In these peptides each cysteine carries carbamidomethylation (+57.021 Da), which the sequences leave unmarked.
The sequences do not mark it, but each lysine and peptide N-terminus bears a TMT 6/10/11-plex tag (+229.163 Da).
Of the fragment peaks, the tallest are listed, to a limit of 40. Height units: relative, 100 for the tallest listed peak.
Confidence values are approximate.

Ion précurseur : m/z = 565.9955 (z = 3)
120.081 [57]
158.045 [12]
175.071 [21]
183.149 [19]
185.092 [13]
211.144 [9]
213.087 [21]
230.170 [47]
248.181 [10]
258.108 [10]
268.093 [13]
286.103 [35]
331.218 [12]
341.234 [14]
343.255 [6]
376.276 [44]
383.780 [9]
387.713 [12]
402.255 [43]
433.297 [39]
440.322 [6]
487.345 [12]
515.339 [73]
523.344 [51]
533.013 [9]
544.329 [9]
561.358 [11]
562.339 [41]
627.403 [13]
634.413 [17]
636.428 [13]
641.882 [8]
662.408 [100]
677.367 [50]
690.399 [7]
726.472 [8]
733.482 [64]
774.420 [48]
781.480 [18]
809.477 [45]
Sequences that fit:
* TAIFFLPDEGK (prob. 0.99)
Modified residues: only the fixed ones
Theoretical neutral mass: 1694.9649 Da
Precursor error: -0.1 ppm
Bond coverage: 10 of 10
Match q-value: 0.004
Protein match: Alpha-1-antitrypsin (SERPINA1, P01009)
Protein positions: 273-283
Measured neutral mass: 1694.965 Da
Peptide ends: one end was not made by the enzyme
Order not shown by the fragments: none
Marked peaks:
120.081 [57] <imm. F>
158.045 [12] <?>
175.071 [21] <?>
183.149 [19] <int LP-CO>
185.092 [13] <int PD-CO>
211.144 [9] <int LP>
213.087 [21] <int PD>
230.170 [47] <tag ion>
248.181 [10] <?>
258.108 [10] <?>
268.093 [13] <?>
286.103 [35] <?>
331.218 [12] <b1>
341.234 [14] <?>
343.255 [6] <?>
376.276 [44] <y1>
383.780 [9] <?>
387.713 [12] <y5++>
402.255 [43] <b2>
433.297 [39] <y2>
440.322 [6] <?>
487.345 [12] <a3>
515.339 [73] <b3>
523.344 [51] <?>
533.013 [9] <?>
544.329 [9] <y3-H2O>
561.358 [11] <?>
562.339 [41] <y3>
627.403 [13] <?>
634.413 [17] <a4>
636.428 [13] <?>
641.882 [8] <?>
662.408 [100] <b4>
677.367 [50] <y4>
690.399 [7] <?>
726.472 [8] <?>
733.482 [64] <?>
774.420 [48] <y5>
781.480 [18] <a5>
809.477 [45] <b5>

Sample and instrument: Sample species: Homo sapiens. The sample: material: lung tissue; clinical group: never-smoker lung adenocarcinoma without EGFR or ALK alteration; extract: tryptic peptides, high-pH reversed-phase fraction, global proteome; fraction: 10. Cleavage enzyme: trypsin. Instrument and fragmentation method: Q Exactive, HCD.